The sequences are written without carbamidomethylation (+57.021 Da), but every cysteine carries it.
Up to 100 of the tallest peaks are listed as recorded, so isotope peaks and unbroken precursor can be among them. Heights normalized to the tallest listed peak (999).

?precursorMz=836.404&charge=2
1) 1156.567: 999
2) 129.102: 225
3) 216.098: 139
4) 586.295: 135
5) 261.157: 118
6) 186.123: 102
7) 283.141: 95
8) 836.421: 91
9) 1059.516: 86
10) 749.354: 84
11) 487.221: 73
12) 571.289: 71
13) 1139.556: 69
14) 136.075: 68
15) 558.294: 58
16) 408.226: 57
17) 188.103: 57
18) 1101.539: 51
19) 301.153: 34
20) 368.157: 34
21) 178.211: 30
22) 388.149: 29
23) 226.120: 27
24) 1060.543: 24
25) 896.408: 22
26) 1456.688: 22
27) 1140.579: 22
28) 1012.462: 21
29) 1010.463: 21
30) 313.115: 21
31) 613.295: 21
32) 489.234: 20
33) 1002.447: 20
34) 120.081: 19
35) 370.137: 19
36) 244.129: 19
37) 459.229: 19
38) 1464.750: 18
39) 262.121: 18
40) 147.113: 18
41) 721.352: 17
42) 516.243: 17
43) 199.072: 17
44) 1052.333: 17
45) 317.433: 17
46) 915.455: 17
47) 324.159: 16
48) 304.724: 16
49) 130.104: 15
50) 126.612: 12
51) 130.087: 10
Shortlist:
- NTDGKPPEYVYFNK (prob. 0.99)
Modified residues: none | Chemical formula: C77H110N18O24 | Neutral mass: 1670.793 Da
Assigned peaks:
m/z 147.113: y(1)
m/z 261.157: y(2)
m/z 408.226: y(3)
m/z 571.289: y(4)
m/z 1059.516: y(8)
m/z 1156.567: y(9)
m/z 216.098: b(2)
m/z 388.149: b(4)
m/z 516.243: b(5)
m/z 613.295: b(6)
m/z 1002.447: b(9)
m/z 129.102: y(1)-H2O
m/z 130.087: y(1)-NH3
m/z 244.129: y(2)-NH3
m/z 1139.556: y(9)-NH3
m/z 199.072: b(2)-NH3
m/z 313.115: b(3)-H2O
m/z 370.137: b(4)-H2O
m/z 188.103: a(2)
m/z 186.123: internal GK
m/z 262.121: internal FN
m/z 301.153: internal DGK
m/z 324.159: internal PPE
m/z 487.221: internal PPEY
m/z 489.234: internal PEYV
m/z 749.354: internal PPEYVY
m/z 120.081: imm(F)
m/z 136.075: imm(Y)
m/z 130.104: y(1)-H2O isotope

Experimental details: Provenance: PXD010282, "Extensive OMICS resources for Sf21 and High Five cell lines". The study covers Spodoptera frugiperda and Trichoplusia ni. Sample conditions: strain: High Five; material: cells; extract: tryptic peptides, high pH reversed-phase prefractionated; method: MaxQuant Andromeda peak list, HCD FTMS. Peptides were produced with trypsin as the protease. Fragments with a clear isotope pattern were recalculated as singly charged ions.